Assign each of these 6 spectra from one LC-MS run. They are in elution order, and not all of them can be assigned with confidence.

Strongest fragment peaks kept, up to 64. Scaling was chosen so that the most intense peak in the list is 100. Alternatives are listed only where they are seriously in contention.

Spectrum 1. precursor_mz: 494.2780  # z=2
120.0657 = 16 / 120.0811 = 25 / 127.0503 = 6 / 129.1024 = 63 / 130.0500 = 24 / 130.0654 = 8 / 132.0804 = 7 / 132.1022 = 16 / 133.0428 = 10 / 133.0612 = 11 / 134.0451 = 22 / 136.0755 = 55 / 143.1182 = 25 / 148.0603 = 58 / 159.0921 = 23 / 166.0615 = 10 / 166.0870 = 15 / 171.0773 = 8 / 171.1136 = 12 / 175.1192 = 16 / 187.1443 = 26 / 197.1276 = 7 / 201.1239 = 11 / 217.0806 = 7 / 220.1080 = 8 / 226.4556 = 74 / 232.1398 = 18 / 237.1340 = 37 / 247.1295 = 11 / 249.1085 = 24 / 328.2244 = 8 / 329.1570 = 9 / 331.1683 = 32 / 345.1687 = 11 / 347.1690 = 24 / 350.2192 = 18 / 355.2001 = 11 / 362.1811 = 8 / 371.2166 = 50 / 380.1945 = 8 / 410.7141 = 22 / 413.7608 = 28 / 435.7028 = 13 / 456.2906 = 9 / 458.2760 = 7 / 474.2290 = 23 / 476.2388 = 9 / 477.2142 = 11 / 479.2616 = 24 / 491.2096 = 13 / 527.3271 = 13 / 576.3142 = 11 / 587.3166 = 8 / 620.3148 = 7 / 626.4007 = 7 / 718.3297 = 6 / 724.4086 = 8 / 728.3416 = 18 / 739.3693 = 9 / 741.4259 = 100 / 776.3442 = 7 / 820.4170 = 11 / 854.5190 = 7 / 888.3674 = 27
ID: no confident match

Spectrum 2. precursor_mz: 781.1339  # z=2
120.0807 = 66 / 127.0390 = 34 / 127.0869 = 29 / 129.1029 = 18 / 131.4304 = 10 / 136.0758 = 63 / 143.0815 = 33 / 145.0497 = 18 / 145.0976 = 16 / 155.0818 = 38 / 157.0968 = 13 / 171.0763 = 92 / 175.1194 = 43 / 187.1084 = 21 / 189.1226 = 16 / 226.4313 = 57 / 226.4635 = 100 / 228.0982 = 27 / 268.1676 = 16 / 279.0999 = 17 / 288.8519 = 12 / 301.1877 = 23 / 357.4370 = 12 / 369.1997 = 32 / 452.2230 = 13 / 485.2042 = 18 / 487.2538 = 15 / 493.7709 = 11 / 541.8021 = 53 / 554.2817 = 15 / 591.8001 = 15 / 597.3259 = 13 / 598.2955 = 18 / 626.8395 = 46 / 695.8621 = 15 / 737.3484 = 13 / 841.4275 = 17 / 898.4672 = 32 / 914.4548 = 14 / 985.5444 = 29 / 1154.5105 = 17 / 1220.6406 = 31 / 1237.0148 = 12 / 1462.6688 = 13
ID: no peptide assigned

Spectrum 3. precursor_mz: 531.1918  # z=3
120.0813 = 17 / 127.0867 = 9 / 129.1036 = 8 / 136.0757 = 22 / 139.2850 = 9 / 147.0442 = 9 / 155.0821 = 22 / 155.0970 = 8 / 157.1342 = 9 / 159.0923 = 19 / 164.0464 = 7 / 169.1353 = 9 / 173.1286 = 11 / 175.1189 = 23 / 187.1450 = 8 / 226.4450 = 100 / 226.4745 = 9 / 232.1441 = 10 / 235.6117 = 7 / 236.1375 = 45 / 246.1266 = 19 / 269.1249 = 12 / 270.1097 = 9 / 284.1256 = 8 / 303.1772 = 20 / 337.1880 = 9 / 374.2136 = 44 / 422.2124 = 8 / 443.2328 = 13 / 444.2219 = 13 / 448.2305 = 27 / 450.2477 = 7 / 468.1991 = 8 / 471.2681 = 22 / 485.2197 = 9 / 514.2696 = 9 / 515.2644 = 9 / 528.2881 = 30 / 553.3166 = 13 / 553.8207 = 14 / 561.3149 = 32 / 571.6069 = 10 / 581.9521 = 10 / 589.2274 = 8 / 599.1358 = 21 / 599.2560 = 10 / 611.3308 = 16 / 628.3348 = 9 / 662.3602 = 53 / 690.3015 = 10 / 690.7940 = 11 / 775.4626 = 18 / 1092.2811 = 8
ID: unidentified

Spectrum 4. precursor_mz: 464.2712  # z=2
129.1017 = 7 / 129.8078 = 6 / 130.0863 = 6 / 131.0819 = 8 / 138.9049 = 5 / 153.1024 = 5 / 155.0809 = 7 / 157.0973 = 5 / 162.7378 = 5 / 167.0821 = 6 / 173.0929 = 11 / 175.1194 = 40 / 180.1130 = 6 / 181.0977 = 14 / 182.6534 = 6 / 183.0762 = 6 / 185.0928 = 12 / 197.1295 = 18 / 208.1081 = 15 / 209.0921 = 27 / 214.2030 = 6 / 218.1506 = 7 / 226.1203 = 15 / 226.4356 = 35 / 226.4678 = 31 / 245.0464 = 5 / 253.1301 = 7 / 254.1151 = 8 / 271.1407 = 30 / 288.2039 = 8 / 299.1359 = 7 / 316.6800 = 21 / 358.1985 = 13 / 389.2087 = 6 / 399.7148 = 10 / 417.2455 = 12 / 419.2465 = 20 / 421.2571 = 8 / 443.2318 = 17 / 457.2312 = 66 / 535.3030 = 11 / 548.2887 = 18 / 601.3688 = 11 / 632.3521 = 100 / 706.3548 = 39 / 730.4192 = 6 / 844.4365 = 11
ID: unassigned

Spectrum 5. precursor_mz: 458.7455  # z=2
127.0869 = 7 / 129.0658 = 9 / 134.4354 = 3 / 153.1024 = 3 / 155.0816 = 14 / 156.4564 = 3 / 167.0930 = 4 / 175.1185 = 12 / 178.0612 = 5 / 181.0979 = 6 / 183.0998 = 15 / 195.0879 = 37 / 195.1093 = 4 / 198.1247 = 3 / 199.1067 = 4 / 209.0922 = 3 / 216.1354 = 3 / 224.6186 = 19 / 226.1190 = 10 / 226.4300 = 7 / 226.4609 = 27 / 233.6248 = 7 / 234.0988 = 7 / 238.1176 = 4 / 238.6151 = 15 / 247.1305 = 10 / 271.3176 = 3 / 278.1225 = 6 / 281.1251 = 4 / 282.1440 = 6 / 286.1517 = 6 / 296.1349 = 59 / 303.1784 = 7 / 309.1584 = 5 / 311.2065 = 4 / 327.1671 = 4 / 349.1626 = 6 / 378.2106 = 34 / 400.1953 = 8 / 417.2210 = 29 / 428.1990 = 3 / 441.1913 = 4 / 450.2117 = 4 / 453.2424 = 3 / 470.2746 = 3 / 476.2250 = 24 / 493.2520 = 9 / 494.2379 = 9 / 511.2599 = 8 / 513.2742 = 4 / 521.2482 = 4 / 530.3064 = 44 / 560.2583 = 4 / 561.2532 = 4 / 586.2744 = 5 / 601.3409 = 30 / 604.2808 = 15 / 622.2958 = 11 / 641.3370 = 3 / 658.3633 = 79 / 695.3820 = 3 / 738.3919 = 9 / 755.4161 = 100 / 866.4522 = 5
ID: unassigned
Seems to contain ions of: GHTPTQPGALNQR/3 at m/z 459.57, with 175.1185 -> y1, 195.0879 -> b2, 296.1349 -> b3, 303.1784 -> y2, 417.2210 -> y3, 494.2379 -> b5, 530.3064 -> y4, 601.3409 -> y5, 622.2958 -> b6, 658.3633 -> y6, 755.4161 -> y7

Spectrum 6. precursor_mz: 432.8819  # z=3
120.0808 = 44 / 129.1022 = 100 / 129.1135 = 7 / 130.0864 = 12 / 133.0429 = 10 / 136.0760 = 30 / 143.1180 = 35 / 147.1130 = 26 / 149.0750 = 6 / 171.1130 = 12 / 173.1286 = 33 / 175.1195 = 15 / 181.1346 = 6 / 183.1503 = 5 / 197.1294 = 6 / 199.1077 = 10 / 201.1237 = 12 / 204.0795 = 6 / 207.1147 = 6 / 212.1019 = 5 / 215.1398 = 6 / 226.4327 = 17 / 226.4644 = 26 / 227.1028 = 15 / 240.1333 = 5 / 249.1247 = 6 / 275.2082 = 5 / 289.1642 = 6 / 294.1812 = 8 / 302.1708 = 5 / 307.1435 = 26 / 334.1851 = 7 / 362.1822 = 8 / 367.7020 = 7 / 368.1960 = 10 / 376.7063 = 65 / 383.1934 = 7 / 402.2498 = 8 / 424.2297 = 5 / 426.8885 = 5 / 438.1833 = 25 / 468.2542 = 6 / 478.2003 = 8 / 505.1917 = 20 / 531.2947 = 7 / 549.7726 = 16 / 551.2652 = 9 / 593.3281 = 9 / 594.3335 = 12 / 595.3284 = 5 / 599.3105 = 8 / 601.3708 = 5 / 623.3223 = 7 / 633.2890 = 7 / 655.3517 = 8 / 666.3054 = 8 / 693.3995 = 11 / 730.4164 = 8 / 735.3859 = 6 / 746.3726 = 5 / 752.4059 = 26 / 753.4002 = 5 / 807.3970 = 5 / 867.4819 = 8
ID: LKPEYDIMC[Carbamidomethyl]K
ID confidence: good, 90%
Mods: carbamidomethylation on C9 | Bonds covered: 4 of 9 | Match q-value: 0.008 | From protein: Obg-like ATPase 1 (OLA1, Q9NTK5)
Fragment annotation: 129.1022 -> y1-H2O, 136.0760 -> imm. Y, 307.1435 -> y2, 147.1130 -> y1, 438.1833 -> y3, 130.0864 -> y1-NH3, 133.0429 -> imm. C(cam), 551.2652 -> y4, 746.3726 -> b6

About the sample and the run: Taxonomy: Homo sapiens. Placental ECM proteins extracted, trypsin digested, C18 desalted; label-free reverse-phase nanoLC (Vanquish Neo) on Orbitrap Exploris 480 with FAIMS Pro. The sample: material: decellularized placental extracellular matrix. Peptides were generated by digestion with trypsin. Acquired on Orbitrap Exploris 480.